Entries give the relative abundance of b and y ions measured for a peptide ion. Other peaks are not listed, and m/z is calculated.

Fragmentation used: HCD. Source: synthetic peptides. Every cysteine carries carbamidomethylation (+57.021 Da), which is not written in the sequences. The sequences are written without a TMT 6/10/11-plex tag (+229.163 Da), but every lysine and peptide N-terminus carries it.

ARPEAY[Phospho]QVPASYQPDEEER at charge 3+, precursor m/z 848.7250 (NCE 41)
175.12 (4299) = y1
229.16 (400) = b2 2+
301.21 (700) = b1
304.16 (4099) = y2
342.21 (3501) = b4 2+
377.72 (2200) = b5 2+
387.67 (200) = y6 2+
433.20 (1600) = y3
457.31 (2500) = b2
499.24 (5000) = b6 2+
554.36 (200) = b3
562.25 (5898) = y4
563.27 (10000) = b7 2+
612.80 (2400) = b8 2+
661.33 (200) = b9 2+
677.27 (900) = y5
683.40 (1100) = b4
696.85 (200) = b10 2+
754.44 (500) = b5
774.33 (5298) = y6
902.39 (900) = y7
997.47 (900) = b6
1065.45 (800) = y8
1125.53 (1400) = b7
1152.48 (1600) = y9
1223.52 (1300) = y10
1320.57 (3401) = y11
1419.64 (300) = y12

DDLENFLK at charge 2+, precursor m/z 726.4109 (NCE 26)
345.20 (3401) = b1
376.28 (5601) = y1
460.22 (10000) = b2
489.36 (2700) = y2
573.31 (2300) = b3
636.43 (2000) = y3
702.35 (3999) = b4
750.47 (4199) = y4
816.39 (2200) = b5
879.51 (2200) = y5
963.46 (3000) = b6
992.60 (6299) = y6
1076.55 (3501) = b7
1107.62 (3000) = y7

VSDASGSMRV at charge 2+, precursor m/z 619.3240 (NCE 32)
118.09 (300) = y1
274.19 (200) = y2
329.24 (3301) = b1
416.27 (700) = b2
531.30 (10000) = b3
549.28 (300) = y5
560.78 (4800) = b9 2+
602.33 (1200) = b4
636.31 (400) = y6
689.37 (1200) = b5
707.35 (8799) = y7
746.39 (1200) = b6
822.38 (700) = y8
833.42 (2400) = b7
909.41 (3999) = y9
964.46 (900) = b8

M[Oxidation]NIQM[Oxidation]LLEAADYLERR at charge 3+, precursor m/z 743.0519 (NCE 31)
166.11 (2300) = y2 2+
331.22 (1300) = y2
368.71 (10000) = y5 2+
377.21 (300) = b1
426.22 (200) = y6 2+
460.26 (100) = y3
461.74 (200) = y7 2+
491.25 (200) = b2
497.26 (1600) = y8 2+
561.78 (300) = y9 2+
604.33 (400) = b3
618.32 (300) = y10 2+
674.86 (200) = y11 2+
732.39 (700) = b4
736.41 (400) = y5
812.41 (100) = y13 2+
851.44 (200) = y6
868.95 (100) = y14 2+
879.43 (600) = b5
922.47 (300) = y7
925.98 (400) = y15 2+
992.51 (500) = b6
993.51 (500) = y8
1027.02 (400) = b15 2+
1122.55 (300) = y9
1234.64 (200) = b8
1235.64 (200) = y10
1491.74 (700) = b11

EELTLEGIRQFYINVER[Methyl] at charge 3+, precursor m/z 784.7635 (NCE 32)
189.13 (8198) = y1
318.18 (300) = y2
359.21 (1500) = b1
417.25 (300) = y3
488.26 (1899) = b2
531.29 (700) = y4
601.34 (900) = b3
619.84 (300) = y9 2+
635.86 (2500) = b9 2+
644.37 (800) = y5
676.38 (200) = y10 2+
699.89 (700) = b10 2+
702.39 (1400) = b4
704.89 (10000) = y11 2+
769.41 (600) = y12 2+
773.43 (1600) = b11 2+
807.44 (1600) = y6
815.47 (1300) = b5
825.95 (300) = y13 2+
854.96 (1801) = b12 2+
876.48 (600) = y14 2+
911.50 (1899) = b13 2+
933.02 (1300) = y15 2+
944.51 (4199) = b6
954.50 (1300) = y7
968.52 (3301) = b14 2+
997.54 (1200) = y16 2+
1001.54 (1500) = b7
1018.06 (1801) = b15 2+
1082.56 (6602) = y8
1114.62 (500) = b8

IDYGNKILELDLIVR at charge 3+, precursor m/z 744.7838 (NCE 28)
175.12 (3157) = y1
274.19 (263) = y2
343.25 (2368) = b1
387.27 (526) = y3
458.28 (3420) = b2
500.36 (5791) = y4
575.34 (1578) = b6 2+
615.38 (263) = y5
621.34 (789) = b3
631.88 (2106) = b7 2+
688.42 (1578) = b8 2+
720.97 (526) = y10 2+
728.47 (1053) = y6
752.94 (2632) = b9 2+
806.50 (789) = y12 2+
809.48 (263) = b10 2+
857.51 (789) = y7
867.00 (10000) = b11 2+
888.04 (4473) = y13 2+
923.54 (5791) = b12 2+
945.55 (2368) = y14 2+
970.59 (789) = y8
980.08 (1578) = b13 2+
1029.62 (3157) = b14 2+
1083.68 (789) = y9

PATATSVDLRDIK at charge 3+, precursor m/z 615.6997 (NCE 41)
376.28 (2300) = y1
380.75 (300) = y4 2+
398.26 (900) = b2
437.29 (10000) = y5 2+
489.36 (1700) = y2
494.80 (100) = y6 2+
499.31 (800) = b3
544.34 (100) = y7 2+
570.34 (800) = b4
587.85 (100) = y8 2+
604.39 (1600) = y3
621.36 (200) = b10 2+
638.38 (200) = y9 2+
671.39 (700) = b5
673.90 (200) = y10 2+
678.87 (400) = b11 2+
724.42 (300) = y11 2+
758.42 (800) = b6
759.94 (200) = y12 2+
857.49 (200) = b7
873.57 (500) = y5
972.52 (2200) = b8
988.60 (100) = y6
1346.78 (100) = y10

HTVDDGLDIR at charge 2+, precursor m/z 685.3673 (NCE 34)
175.12 (1801) = y1
288.20 (10000) = y2
367.23 (800) = b1
427.71 (200) = b6 2+
468.28 (400) = b2
541.77 (600) = b8 2+
567.35 (400) = b3
573.34 (1600) = y5
682.37 (1200) = b4
688.36 (1000) = y6
797.40 (1500) = b5
803.39 (200) = y7
854.42 (200) = b6
902.46 (300) = y8
967.50 (300) = b7
1003.51 (700) = y9
1082.53 (4099) = b8